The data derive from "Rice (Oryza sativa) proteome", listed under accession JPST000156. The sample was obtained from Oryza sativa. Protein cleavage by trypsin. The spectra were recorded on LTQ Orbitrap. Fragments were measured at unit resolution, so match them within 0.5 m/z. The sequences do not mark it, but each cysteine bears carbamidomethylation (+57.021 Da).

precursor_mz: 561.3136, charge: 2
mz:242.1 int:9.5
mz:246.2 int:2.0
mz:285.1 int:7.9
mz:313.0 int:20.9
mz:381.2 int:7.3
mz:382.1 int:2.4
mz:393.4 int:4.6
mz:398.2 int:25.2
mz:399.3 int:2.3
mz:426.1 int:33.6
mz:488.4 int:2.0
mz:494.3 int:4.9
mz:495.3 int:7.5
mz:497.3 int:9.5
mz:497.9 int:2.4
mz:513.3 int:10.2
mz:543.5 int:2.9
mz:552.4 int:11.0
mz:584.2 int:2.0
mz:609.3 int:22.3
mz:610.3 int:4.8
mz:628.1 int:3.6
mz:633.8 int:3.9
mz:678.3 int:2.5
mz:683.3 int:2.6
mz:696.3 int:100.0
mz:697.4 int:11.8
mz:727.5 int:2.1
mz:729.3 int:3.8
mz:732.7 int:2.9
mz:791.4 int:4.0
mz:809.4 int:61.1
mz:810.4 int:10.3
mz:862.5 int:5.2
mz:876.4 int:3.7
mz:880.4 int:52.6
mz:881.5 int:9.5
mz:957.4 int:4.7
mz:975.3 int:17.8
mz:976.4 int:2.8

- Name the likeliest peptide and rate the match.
  AGIALSDTFVK (confidence 0.99)

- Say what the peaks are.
  696.3 y6+, 809.4 y7+, 880.4 y8+, 426.1 b5+, 398.2 a5+, 609.3 y5+, 313.0 b4+, 975.3 b10+, 697.4 y6+ iso1, 552.4 parent-H2O++, 810.4 y7+ iso1, 513.3 b6+, 881.5 y8+ iso1, 242.1 b3+, 497.3 y9++, 285.1 a4+, 495.3 b6-H2O+, 862.5 y8-H2O+, 494.3 y4+, 957.4 b10-H2O+, 393.4 y3+, 791.4 y7-H2O+, 729.3 b8+, 876.4 b9+, 628.1 b7+, 976.4 b10+ iso1, 678.3 y6-H2O+, 246.2 y2+

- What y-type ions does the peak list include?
  y2, y3, y4, y5, y6, y7, y8 and y9.

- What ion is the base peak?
  The ion at m/z 696.3 is y6+, corresponding to the last 6 residues (SDTFVK), charge 1+.

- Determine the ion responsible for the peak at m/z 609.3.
  Identity of m/z 609.3: y5+ - the last 5 residues (DTFVK), charge 1+.

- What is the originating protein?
  Glyceraldehyde-3-phosphate dehydrogenase 3, cytosolic (GAPC3, Q6K5G8), residues 301 to 311 (not unique: other genes encoding it, 1).